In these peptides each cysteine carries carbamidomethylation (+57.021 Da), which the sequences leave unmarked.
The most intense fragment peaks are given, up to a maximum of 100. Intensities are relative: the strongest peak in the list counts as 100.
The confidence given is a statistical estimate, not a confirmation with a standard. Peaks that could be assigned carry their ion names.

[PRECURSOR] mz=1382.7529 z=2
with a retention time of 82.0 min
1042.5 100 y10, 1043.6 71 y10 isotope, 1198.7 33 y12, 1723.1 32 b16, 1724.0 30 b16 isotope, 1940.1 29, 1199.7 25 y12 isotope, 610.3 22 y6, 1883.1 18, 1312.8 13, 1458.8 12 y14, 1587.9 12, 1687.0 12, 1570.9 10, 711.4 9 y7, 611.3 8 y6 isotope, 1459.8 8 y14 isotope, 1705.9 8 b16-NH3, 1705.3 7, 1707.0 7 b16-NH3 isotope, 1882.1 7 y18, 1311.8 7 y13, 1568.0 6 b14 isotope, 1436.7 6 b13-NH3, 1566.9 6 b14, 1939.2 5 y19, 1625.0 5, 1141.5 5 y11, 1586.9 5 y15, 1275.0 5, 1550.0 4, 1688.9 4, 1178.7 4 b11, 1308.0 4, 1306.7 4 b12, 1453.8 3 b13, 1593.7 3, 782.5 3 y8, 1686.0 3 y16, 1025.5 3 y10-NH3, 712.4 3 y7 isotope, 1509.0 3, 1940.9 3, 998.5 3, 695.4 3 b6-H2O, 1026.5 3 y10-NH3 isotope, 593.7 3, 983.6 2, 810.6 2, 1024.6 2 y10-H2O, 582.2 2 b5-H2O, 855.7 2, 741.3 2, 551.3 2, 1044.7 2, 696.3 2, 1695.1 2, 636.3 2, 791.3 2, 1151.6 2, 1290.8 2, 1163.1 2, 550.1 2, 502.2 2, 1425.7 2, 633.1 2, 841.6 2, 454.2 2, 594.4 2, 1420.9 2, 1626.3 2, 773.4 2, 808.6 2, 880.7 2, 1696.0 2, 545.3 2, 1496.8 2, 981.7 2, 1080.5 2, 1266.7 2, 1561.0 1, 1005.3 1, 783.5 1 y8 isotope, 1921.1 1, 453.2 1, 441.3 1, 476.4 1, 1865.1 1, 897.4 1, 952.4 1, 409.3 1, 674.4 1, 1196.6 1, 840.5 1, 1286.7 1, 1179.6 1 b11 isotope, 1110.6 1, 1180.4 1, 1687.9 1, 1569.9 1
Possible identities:
1. ELNNEILGPVVQFLGVPYATPPLGAR [99%]
Monoisotopic mass: 2763.4960 Da; Precursor mass error: -1.7 ppm; Cleavages seen: 12 of 25; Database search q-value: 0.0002; Measured neutral mass: 2763.491 Da; Stretches of unproven order: E1-L7, P9-V10, P17-Y18, P21-R26

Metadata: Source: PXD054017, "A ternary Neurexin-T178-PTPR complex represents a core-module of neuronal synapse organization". The study covers Mus musculus and Rattus norvegicus. Sample conditions: material: brain membrane fraction; treatment: affinity purification with anti-GBRA1; method: Orbitrap Elite, CID top10. The protein sample was treated with trypsin for digestion. MS2 resolution: low (0.5 m/z tolerance).